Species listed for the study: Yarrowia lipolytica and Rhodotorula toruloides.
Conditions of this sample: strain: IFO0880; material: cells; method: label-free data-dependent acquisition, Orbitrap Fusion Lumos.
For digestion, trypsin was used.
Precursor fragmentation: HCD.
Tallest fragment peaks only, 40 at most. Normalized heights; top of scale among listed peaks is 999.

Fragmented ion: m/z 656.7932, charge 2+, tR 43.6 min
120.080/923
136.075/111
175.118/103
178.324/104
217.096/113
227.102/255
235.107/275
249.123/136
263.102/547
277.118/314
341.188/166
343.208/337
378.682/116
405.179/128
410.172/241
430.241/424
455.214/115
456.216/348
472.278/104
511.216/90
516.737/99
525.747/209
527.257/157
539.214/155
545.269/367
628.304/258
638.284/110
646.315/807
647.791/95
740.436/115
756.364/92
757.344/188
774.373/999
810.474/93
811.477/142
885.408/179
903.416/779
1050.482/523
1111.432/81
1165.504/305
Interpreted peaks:
120.080,immonium F
175.118,y1
235.107,a2
249.123,int(FE-CO)
263.102,b2
277.118,int(FE)
343.208,y3
378.682,y7-H2O++
405.179,int(FEQ)
410.172,b3
430.241,y4
511.216,a4
516.737,y9-H2O++
525.747,y9++
527.257,y5-H2O
539.214,b4
545.269,y5
628.304,y6-H2O
646.315,y6
647.791,parent-H2O++
756.364,y7-H2O
757.344,y7-NH3
774.373,y7
885.408,y8-H2O
903.416,y8
1050.482,y9
1165.504,y10
Likeliest peptide: FDFEQTDSPAR, probability 99%
Molecular formula: C57H81N15O21 | Calculated monoisotopic mass: 1311.5731 Da | Error: -1.0 ppm | Bonds covered: 9 of 10 | Precursor neutral mass: 1311.572 Da | Order not shown by the fragments: P9-A10